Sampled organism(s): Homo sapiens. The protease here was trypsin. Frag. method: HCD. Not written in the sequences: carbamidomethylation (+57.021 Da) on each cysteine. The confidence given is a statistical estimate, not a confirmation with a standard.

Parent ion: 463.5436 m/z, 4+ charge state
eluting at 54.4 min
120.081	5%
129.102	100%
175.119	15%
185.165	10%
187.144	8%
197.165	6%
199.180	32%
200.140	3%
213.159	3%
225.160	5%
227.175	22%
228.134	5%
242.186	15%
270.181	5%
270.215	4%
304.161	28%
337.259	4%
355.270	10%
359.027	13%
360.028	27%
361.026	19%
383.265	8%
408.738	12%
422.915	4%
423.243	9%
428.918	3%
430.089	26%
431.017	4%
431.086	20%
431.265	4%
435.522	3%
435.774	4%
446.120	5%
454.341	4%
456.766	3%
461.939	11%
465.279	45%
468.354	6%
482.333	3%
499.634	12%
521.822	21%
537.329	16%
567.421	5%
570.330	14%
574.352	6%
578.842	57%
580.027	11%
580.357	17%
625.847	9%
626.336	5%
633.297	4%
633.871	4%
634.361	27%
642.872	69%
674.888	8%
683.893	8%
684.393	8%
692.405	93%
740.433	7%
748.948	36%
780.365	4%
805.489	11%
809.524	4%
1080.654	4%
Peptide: LKLLVQNILKRVEER
Estimated probability: 99%
Chemical formula: C83H151N25O22; Theoretical neutral mass: 1850.1466 Da; Intensity explained: 67%; Protein's organism: Homo sapiens; Neutral mass: 1850.145 Da; Order not fixed by the main ion series: K10-E13
Annotation: y(1) (175.119); LV-CO internal (185.165); LL-CO internal (199.180); VQ-CO internal (200.140); LV internal (213.159); b(2)-NH3 (225.160); LL internal (227.175); VQ internal (228.134); b(2) (242.186); y(2) (304.161); b(3)-H2O (337.259); b(3) (355.270); y(6)++ (408.738); y(10)+++ (428.918); KLLV internal (454.341); y(7)-NH3++ (456.766); y(11)+++ (461.939); y(7)++ (465.279); b(4) (468.354); y(12)+++ (499.634); y(8)++ (521.822); y(13)+++ (537.329); b(5) (567.421); y(9)-NH3++ (570.330); y(9)++ (578.842); y(14)+++ (580.027); y(14)+++ M+1 (580.357); y(10)-H2O++ (633.871); y(10)-NH3++ (634.361); y(10)++ (642.872); y(11)-NH3++ (683.893); y(11)-NH3++ M+1 (684.393); y(11)++ (692.405); y(12)-NH3++ (740.433); y(12)++ (748.948); y(13)++ (805.489); b(7) (809.524)